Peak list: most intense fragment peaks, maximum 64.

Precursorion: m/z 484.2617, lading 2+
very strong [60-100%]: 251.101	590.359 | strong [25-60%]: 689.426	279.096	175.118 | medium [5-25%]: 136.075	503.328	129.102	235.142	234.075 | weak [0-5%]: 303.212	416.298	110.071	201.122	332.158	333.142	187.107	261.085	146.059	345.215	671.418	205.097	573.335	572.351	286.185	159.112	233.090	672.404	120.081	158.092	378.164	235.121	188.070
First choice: N[Deamidated]YVSSLKR - 99%
Modified residues: deamidation on N1
Calculated monoisotopic mass: 966.5134 Da
Source protein: Chondroitin sulfate N-acetylgalactosaminyltransferase 1 (CSGALNACT1, Q8TDX6)
Protein positions: 70-77
Observed mass: 966.509 Da
Order not shown by the fragments: N1-Y2
Annotation: 136.08 (immonium Y); 158.09 (y(1)-NH3); 159.11 (int. VS-CO); 175.12 (y(1)); 187.11 (int. VS); 201.12 (int. SL); 251.10 (a(2)); 261.09 (b(2)-H2O); 279.10 (b(2)); 286.19 (y(2)-NH3); 303.21 (y(2)); 345.22 (y(6)²⁺); 378.16 (b(3)); 416.30 (y(3)); 503.33 (y(4)); 572.35 (y(5)-H2O); 573.34 (y(5)-NH3); 590.36 (y(5)); 671.42 (y(6)-H2O); 672.40 (y(6)-NH3); 689.43 (y(6))

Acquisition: This one is from Homo sapiens. Proteolysis was carried out with trypsin. Fragmentation technique: HCD.